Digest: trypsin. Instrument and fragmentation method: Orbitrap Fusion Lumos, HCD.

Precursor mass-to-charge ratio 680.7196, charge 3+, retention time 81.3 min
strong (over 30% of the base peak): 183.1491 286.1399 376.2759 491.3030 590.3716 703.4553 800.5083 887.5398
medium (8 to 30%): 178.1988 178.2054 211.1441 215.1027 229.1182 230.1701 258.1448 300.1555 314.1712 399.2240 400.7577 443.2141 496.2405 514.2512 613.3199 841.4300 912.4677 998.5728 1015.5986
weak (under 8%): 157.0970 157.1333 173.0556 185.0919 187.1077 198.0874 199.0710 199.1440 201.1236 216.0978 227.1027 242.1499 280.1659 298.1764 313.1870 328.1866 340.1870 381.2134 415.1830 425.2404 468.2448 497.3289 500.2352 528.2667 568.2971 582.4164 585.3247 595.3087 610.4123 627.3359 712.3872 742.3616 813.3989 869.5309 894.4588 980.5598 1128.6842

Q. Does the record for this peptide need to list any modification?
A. Yes, specifically a TMT 6/10/11-plex tag on K17.

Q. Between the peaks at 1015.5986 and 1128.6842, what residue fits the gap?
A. Between the peaks lies a gap of 113.0856, matching leucine or isoleucine (L/I), for which the residue mass is 113.0841.

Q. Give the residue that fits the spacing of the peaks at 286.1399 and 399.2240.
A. The gap is 113.0841, which matches leucine or isoleucine (L/I), residue mass 113.0841.

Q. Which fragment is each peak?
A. 157.0970 int SP-CO, 173.0556 b2, 183.1491 int PL-CO, 185.0919 int SP, 187.1077 int DV-CO, 198.0874 int QS-H2O, 199.1440 int VV, 201.1236 int LD-CO, 211.1441 int PL, 215.1027 int DV, 216.0978 int QS, 229.1182 int LD, 230.1701 whole tag, 242.1499 int LQ, 258.1448 a3, 280.1659 int SPL-H2O, 286.1399 b3, 298.1764 int SPL, 300.1555 int VEA, 313.1870 int ALQ, 314.1712 int DVV, 328.1866 int LDV, 376.2759 y1, 381.2134 b4-H2O, 399.2240 b4, 400.7577 y5++, 425.2404 int PLVD, 443.2141 int DVVE, 491.3030 y2, 496.2405 b5-H2O, 514.2512 b5, 585.3247 a6, 590.3716 y3, 595.3087 b6-H2O, 613.3199 b6, 703.4553 y4, 712.3872 b7, 800.5083 y5, 841.4300 b8, 869.5309 y6-H2O, 887.5398 y6, 894.4588 b9-H2O, 912.4677 b9, 998.5728 y7-NH3, 1015.5986 y7, 1128.6842 y8

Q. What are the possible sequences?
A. DGLLDVVEALQSPLVDK(tmt)
ID confidence: 99%

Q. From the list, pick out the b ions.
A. b2, b3, b4, b5, b6, b7, b8 and b9.

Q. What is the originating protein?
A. Acyl-coenzyme A thioesterase 2, mitochondrial (Acot2, Q9QYR9), residues 328 to 344.

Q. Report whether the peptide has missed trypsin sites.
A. Zero.